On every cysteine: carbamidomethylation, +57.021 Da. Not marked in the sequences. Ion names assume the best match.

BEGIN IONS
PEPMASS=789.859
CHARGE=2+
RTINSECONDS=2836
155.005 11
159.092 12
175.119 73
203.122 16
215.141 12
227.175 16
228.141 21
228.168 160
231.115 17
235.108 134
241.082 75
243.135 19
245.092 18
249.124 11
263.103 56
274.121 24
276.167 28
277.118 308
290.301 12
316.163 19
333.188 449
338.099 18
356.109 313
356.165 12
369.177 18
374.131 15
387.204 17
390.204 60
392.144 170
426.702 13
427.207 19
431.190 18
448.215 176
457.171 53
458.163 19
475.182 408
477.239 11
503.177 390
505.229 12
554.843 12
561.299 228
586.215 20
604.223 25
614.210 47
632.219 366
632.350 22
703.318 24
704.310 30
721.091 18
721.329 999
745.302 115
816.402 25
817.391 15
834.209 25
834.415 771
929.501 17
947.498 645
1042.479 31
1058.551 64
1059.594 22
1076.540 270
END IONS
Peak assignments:
175.119  y1
276.167  y2
333.188  y3
448.215  y4
561.299  y5
721.329  y6
834.415  y7
947.498  y8
1076.540  y9
241.082  b2
356.109  b3
503.177  b4
632.219  b5
745.302  b6
316.163  y3-NH3
431.190  y4-NH3
703.318  y6-H2O
816.402  y7-H2O
817.391  y7-NH3
338.099  b3-H2O
614.210  b5-H2O
475.182  a4
604.223  a5
215.141  internal-EL-CO
227.175  internal-LL
235.108  internal-DF-CO
243.135  internal-EL
249.124  internal-FE-CO
263.103  internal-DF
274.121  internal-LC
277.118  internal-FE
387.204  internal-LLC
390.204  internal-FEL
392.144  internal-EDF
505.229  internal-DFEL
Peptide matches:
* [-17.0265]-QEDFELLCLDGTR, 0.99
Chemical formula: C67H103N17O25S; Calculated mass: 1577.7032 Da; Share of listed intensity explained: 90%; Protein match: Lactotransferrin (LTF, O77811); Measured neutral mass: 1577.703 Da; Residues whose order the peaks leave open: Q1-E2

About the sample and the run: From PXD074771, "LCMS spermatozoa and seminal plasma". Source species: Equus caballus. Sample details: material: spermatozoa (semen pellet). Enzyme used for proteolysis: trypsin. Precursors were fragmented using HCD; instrument: Q Exactive HF.